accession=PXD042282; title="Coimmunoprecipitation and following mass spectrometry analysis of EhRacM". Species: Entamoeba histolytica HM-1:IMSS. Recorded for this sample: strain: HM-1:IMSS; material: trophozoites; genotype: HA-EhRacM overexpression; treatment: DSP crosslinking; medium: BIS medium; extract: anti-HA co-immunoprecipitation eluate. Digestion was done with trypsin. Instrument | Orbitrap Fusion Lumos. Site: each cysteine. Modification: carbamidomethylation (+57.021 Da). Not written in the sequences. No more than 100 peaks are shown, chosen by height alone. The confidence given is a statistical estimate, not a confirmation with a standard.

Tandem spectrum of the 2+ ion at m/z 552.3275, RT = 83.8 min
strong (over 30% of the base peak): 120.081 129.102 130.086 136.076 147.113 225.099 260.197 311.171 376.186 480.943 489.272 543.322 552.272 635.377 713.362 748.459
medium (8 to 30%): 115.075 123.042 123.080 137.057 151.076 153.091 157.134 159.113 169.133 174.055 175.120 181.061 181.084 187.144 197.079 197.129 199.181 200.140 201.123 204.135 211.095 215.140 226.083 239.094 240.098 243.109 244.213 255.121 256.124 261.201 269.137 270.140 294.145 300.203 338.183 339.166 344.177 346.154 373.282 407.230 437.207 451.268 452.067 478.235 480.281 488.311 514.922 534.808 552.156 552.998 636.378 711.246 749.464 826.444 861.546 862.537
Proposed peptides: {"QNIIFDLLK": "99%"}
Mods: none
Precursor error: +1.6 ppm
Backbone bonds with an ion: 7 of 8
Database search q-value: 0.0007
Measured neutral mass: 1102.640 Da
Assignments:
635.38  y_5
120.08  immonium F
748.46  y_6
129.10  y_1-H2O
376.19  int IFD
130.09  y_1-NH3
147.11  y_1
543.32  precursor-H2O++
260.20  y_2
225.10  b_2-H2O
713.36  b_6-H2O
489.27  int IIFD
243.11  b_2
339.17  b_3-NH3
861.55  y_7
826.44  b_7-H2O
338.18  b_3-H2O
226.08  b_2-NH3
636.38  y_5 iso1
749.46  y_6 iso1
373.28  y_3
488.31  y_4
451.27  b_4-H2O
261.20  y_2 iso1